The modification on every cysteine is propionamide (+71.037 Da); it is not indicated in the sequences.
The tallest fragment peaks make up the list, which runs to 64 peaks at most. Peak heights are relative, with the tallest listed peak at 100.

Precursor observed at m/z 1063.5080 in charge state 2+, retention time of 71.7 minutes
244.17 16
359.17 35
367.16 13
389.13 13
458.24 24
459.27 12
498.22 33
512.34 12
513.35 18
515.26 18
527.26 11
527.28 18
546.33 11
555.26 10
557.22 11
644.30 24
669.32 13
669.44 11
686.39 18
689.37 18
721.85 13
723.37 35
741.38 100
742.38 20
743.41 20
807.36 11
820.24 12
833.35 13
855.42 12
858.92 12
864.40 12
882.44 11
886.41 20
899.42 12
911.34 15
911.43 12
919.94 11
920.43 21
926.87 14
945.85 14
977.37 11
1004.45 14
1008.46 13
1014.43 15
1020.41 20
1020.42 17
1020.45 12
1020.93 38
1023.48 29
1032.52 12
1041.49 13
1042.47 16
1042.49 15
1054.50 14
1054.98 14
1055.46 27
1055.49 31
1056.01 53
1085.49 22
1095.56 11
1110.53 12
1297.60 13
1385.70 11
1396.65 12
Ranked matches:
- CIAVGES[Dehydrated]DGSIWNPDGIDPK, probability 0.15
- CIAVGESDGS[Dehydrated]IWNPDGIDPK, probability 0.10
- CIAVGESD[Dehydrated]GSIWNPDGIDPK, probability 0.10
Measured neutral mass: 2125.001 Da
Annotation, taking the likeliest candidate:
244.17 16 y2
359.17 35 b3
367.16 13 ?
389.13 13 ?
458.24 24 b4
459.27 12 ?
498.22 33 ?
512.34 12 ?
513.35 18 ?
515.26 18 b5
527.26 11 ?
527.28 18 ?
546.33 11 ?
555.26 10 ?
557.22 11 ?
644.30 24 b6
669.32 13 ?
669.44 11 ?
686.39 18 ?
689.37 18 ?
721.85 13 ?
723.37 35 y7-H2O
741.38 100 y7
742.38 20 ?
743.41 20 ?
807.36 11 ?
820.24 12 ?
833.35 13 ?
855.42 12 y8
858.92 12 ?
864.40 12 ?
882.44 11 ?
886.41 20 ?
899.42 12 ?
911.34 15 ?
911.43 12 y18-NH3++
919.94 11 y18++
920.43 21 y18++ M+1
926.87 14 ?
945.85 14 ?
977.37 11 ?
1004.45 14 ?
1008.46 13 ?
1014.43 15 ?
1020.41 20 ?
1020.42 17 ?
1020.45 12 ?
1020.93 38 ?
1023.48 29 y9-H2O
1032.52 12 ?
1041.49 13 y9
1042.47 16 ?
1042.49 15 y9 M+1
1054.50 14 precursor-H2O++
1054.98 14 precursor-NH3++
1055.46 27 ?
1055.49 31 precursor-NH3++ M+1
1056.01 53 ?
1085.49 22 b11
1095.56 11 ?
1110.53 12 ?
1297.60 13 ?
1385.70 11 ?
1396.65 12 y13-NH3

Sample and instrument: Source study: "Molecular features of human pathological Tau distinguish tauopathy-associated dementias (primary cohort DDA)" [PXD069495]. The sample derives from Homo sapiens. Proteins were digested with trypsin. The mass spectrometer used for acquisition was timsTOF Pro.